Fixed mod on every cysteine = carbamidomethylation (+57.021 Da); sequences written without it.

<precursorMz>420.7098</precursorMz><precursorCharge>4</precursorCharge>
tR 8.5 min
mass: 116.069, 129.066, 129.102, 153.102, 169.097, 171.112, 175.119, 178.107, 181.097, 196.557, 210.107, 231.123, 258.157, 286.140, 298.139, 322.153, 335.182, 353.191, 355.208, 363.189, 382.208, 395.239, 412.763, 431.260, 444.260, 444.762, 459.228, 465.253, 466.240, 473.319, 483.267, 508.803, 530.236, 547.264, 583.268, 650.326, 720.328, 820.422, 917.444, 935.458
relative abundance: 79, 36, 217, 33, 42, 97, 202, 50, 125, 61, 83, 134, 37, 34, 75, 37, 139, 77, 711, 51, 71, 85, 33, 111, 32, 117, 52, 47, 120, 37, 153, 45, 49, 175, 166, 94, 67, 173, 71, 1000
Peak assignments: int. PA 169.097, int. LG 171.112, y(1) 175.119, y(3)-CH4SO 2+ 178.107, y(3) 2+ 210.107, y(2)-CH4SO 258.157, int. LGD 286.140, int. PAE 298.139, y(2) 322.153, b(3)-H2O 335.182, b(3) 353.191, y(3)-CH4SO 355.208, b(7) 2+ 382.208, b(9)-H2O 2+ 459.228, y(4)-CH4SO 483.267, y(4)-NH3 530.236, y(4) 547.264, int. PAELGD 583.268, b(6) 650.326, b(8) 820.422, b(9)-H2O 917.444, b(9) 935.458
Match: SKHPAELGDPTQPM(ox)R, firm, 99%
Modifications: oxidation on M14 | Formula: C70H114N22O24S | Precursor mass error: +0.2 ppm | Protein match: Ubiquitin carboxyl-terminal hydrolase (SMACR_09023, A0A8S8ZXH7) | Measured neutral mass: 1678.810 Da | Order not shown by the fragments: S1-H3, P4-E6, P10-T11

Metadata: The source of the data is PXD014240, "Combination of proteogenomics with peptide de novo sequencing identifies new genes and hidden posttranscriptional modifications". The sample analysed here came from Sordaria macrospora. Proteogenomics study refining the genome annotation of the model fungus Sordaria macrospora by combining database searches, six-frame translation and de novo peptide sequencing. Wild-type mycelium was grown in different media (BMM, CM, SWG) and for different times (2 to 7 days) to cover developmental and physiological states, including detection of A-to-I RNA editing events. Conditions of this sample: strain: R19027 (wild type); genotype: wild type; genome: PRJNA391581; material: mycelium; time: 7 days; medium: BMM liquid medium; method: trypsin digestion, pH 8. Proteolysis: trypsin.